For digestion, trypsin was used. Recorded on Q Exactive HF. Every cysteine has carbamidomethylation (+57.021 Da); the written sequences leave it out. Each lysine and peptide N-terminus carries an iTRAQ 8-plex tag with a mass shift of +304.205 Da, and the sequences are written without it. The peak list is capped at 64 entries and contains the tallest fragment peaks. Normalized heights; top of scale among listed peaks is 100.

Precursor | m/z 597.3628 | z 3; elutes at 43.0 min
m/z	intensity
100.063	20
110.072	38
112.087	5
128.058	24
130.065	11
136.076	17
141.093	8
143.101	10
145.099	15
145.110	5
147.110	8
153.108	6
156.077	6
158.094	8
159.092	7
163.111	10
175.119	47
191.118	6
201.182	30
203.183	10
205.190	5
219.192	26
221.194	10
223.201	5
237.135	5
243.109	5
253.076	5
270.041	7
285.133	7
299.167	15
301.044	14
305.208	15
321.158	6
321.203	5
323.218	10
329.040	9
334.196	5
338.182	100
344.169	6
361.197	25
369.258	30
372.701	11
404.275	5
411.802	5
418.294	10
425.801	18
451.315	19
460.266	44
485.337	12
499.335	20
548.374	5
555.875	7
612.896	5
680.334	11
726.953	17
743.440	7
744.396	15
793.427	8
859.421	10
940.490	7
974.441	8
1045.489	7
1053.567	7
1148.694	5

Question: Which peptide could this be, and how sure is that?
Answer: KLFIGGLDYR
Confidence: confident
Other contenders: none in contention

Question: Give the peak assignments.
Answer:
- 112.087: R-NH3 immonium
- 136.076: Y immonium
- 158.094: y1-NH3
- 175.119: y1
- 321.158: y2-NH3
- 338.182: y2
- 369.258: b1²⁺
- 425.801: b2²⁺
- 499.335: b3²⁺
- 555.875: b4²⁺
- 612.896: b6²⁺
- 680.334: y6
- 726.953: b8²⁺
- 793.427: y7
- 940.490: y8
- 1053.567: y9

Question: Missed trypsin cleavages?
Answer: 1 altogether: after K1.

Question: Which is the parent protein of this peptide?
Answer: Heterogeneous nuclear ribonucleoprotein 87F (A0A976YHH5), residues 14 to 23 (shared; other genes: 2).